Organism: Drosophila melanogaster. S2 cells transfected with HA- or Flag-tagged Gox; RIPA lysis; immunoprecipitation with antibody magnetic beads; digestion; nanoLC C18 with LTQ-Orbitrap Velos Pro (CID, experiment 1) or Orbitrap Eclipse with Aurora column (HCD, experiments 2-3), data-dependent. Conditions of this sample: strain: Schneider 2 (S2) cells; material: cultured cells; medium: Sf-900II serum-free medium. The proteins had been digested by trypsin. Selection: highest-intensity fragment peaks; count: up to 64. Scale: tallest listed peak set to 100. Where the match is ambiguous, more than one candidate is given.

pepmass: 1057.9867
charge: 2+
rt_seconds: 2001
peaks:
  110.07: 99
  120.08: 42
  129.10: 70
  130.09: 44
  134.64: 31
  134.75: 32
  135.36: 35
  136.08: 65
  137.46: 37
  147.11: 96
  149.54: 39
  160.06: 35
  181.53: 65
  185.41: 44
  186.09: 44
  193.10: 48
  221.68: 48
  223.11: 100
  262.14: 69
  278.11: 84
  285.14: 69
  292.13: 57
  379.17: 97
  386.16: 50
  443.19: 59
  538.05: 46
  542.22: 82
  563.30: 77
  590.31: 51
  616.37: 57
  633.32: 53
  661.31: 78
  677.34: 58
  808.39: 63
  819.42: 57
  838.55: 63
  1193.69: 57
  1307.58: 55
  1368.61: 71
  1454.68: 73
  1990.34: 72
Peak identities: 147.11 = y1, 262.14 = y2, 563.30 = y5, 677.34 = y6, 819.42 = y8, 1307.58 = y12, 1454.68 = y13, 278.11 = b3, 661.31 = b6, 808.39 = b7, 129.10 = y1-H2O, 130.09 = y1-NH3, 193.10 = a2, 633.32 = a6, 186.09 = AN internal, 285.14 = HF internal, 110.07 = immonium H, 120.08 = immonium F, 136.08 = immonium Y
Peptide: GYGFVHFETEEAANTSIDK, good, 90%
Modified residues: none
Chemical formula: C94H135N23O33
Calculated monoisotopic mass: 2113.9593 Da
Precursor mass error: -0.2 ppm
Intensity explained: 50%
Backbone bonds with an ion: 8 of 18
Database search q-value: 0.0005
From protein: Polyadenylate-binding protein (pAbp, P21187)
Location: 131-149
Taxon: Drosophila melanogaster
Precursor neutral mass: 2113.959 Da